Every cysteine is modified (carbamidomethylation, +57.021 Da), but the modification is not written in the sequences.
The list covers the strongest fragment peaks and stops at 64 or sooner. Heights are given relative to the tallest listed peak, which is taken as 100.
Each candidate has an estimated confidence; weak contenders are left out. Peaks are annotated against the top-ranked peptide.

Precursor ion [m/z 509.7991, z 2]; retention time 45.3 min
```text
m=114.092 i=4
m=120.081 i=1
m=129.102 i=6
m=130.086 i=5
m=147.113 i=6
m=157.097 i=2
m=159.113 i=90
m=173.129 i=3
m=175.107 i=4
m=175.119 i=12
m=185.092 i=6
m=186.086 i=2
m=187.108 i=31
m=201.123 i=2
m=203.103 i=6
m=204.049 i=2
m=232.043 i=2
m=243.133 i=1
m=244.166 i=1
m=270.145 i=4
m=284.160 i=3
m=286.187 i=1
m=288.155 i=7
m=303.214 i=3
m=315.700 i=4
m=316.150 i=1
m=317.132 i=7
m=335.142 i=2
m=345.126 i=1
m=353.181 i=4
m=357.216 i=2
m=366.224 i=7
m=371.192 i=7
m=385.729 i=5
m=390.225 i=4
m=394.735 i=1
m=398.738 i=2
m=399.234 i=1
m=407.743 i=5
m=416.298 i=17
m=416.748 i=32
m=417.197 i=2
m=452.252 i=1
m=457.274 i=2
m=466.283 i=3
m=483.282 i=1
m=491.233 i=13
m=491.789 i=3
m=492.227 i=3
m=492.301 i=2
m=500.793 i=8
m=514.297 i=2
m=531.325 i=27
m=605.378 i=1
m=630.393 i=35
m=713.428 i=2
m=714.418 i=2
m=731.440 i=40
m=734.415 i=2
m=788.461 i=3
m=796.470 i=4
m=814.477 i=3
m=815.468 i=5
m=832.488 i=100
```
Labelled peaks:
159.113 a2
173.129 internal VT-CO
175.107 internal TT-CO
175.119 y1
185.092 internal TT-H2O
187.108 b2
201.123 internal VT
203.103 internal TT
270.145 b3-H2O
286.187 y2-NH3
288.155 b3
303.214 y2
315.700 y5^2
316.150 internal TVD
357.216 y6-H2O^2
366.224 y6^2
371.192 b4-H2O
407.743 y7-H2O^2
416.298 y3
416.748 y7^2
417.197 internal TTVD
457.274 y8-H2O^2
466.283 y8^2
500.793 p-H2O^2
514.297 y4-NH3
531.325 y4
630.393 y5
713.428 y6-H2O
714.418 y6-NH3
731.440 y6
814.477 y7-H2O
815.468 y7-NH3
832.488 y7
Leading candidate: SVTTVDLKR
Estimated probability: 0.99
Also possible: n/a
Modified residues: none | Mass error: +1.8 ppm | Matched intensity: 83% | Protein match: Chloride intracellular channel protein 4 (CLIC4, Q9Y696) | Protein positions: 53-61 | Protein's organism: Homo sapiens | Residues whose order the peaks leave open: none

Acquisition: The material is from Homo sapiens. The technique used to fragment the peptides was HCD.